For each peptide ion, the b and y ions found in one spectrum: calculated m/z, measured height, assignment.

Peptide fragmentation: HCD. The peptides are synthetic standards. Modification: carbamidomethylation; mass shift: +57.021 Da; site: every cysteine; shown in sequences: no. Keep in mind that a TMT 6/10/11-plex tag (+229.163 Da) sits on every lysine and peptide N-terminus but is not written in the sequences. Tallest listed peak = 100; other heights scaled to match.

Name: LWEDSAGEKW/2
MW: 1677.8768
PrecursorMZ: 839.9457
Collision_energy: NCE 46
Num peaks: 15
343.254 100 b1
529.334 26 b2
562.355 32 y2
658.376 18 b3
691.398 5 y3
748.419 11 y4
773.403 58 b4
819.456 3 y5
860.435 13 b5
906.488 8 y6
931.472 7 b6
988.494 7 b7
1117.536 4 b8
1150.558 3 y8
1336.637 3 y9

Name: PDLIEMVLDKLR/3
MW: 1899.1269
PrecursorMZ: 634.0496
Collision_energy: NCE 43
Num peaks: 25
175.119 62 y1
288.203 9 y2
323.234 85 y3^2
380.748 6 y4^2
437.290 4 y5^2
442.250 100 b2
486.824 4 y6^2
552.344 26 y7^2
555.334 64 b3
616.865 9 y8^2
645.461 30 y3
668.418 43 b4
729.949 26 y10^2
760.488 15 y4
787.463 4 y11^2
797.461 87 b5
806.973 11 b10^2
863.515 15 b11^2
928.501 28 b6
972.640 13 y6
1027.570 17 b7
1103.681 13 y7
1232.723 26 y8
1255.681 9 b9
1345.807 9 y9

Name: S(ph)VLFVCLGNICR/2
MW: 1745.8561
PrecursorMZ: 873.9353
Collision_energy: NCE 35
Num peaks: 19
175.119 80 y1
335.150 23 y2
397.169 100 b1
448.234 14 y3
496.237 11 b2
562.277 7 y4
609.321 48 b3
619.298 40 y5
732.382 30 y6
756.389 35 b4
855.458 31 b5
892.413 67 y7
991.481 64 y8
1015.489 9 b6
1138.550 69 y9
1185.594 5 b8
1251.634 56 y10
1299.637 6 b9
1350.702 46 y11

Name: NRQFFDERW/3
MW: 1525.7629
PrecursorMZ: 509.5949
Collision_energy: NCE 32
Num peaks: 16
205.097 3 y1
250.661 7 b2^2
314.690 2 b3^2
344.213 2 b1
361.198 5 y2
388.224 2 b4^2
461.758 3 b5^2
490.241 43 y3
500.314 7 b2
519.272 100 b6^2
583.793 12 b7^2
592.286 7 y8^2
605.268 10 y4
752.336 11 y5
899.405 6 y6
1027.463 4 y7

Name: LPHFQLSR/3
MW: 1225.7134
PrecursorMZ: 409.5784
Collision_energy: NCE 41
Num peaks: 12
175.119 16 y1
262.151 6 y2
289.187 5 b3^2
343.254 100 b1
362.721 1 b4^2
375.235 9 y3
394.214 3 y6^2
440.307 18 b2
503.294 11 y4
577.366 7 b3
650.362 12 y5
787.421 2 y6